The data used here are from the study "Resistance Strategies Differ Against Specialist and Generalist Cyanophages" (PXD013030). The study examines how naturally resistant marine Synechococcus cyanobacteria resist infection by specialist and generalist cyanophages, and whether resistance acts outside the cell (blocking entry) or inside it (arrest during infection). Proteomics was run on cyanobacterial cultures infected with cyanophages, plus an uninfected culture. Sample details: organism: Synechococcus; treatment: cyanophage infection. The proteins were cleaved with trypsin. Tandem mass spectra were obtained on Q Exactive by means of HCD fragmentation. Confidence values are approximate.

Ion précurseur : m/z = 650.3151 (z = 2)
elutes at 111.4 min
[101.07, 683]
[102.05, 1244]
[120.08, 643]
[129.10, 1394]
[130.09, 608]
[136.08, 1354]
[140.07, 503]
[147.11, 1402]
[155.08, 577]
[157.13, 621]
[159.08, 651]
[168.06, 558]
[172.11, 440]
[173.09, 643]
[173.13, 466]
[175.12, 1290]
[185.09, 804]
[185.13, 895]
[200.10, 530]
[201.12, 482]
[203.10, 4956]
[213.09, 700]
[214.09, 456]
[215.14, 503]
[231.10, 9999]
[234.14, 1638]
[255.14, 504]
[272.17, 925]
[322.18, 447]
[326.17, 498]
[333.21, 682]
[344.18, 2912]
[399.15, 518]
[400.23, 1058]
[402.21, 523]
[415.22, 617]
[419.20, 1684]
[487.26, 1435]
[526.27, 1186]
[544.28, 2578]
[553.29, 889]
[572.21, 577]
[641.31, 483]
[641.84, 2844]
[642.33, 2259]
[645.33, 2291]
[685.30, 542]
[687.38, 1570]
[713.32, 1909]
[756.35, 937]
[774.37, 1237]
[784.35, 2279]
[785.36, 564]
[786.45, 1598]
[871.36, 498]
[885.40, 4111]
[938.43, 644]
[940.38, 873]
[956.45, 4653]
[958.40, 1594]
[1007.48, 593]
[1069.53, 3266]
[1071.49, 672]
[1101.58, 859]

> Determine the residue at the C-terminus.
K (lysine).

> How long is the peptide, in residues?
Residue count: 12.

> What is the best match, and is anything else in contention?
TELATQCGYVSK (confidence 0.99)

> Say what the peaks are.
231.10 = b2; 203.10 = a2; 956.45 = y9; 1069.53 = y10; 344.18 = b3; 234.14 = y2; 147.11 = y1; 129.10 = y1-H2O; 136.08 = Y immonium; 102.05 = E immonium; 526.27 = y10-H2O++; 185.13 = int. LA; 553.29 = y5; 213.09 = b2-H2O; 101.07 = Q immonium; 333.21 = y3; 938.43 = y9-H2O; 173.09 = int. AT; 157.13 = int. LA-CO; 415.22 = b4; 130.09 = y1-NH3; 155.08 = int. AT-H2O; 326.17 = b3-H2O; 641.31 = precursor-H2O++

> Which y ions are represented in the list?
y1, y2, y3, y5, y9 and y10.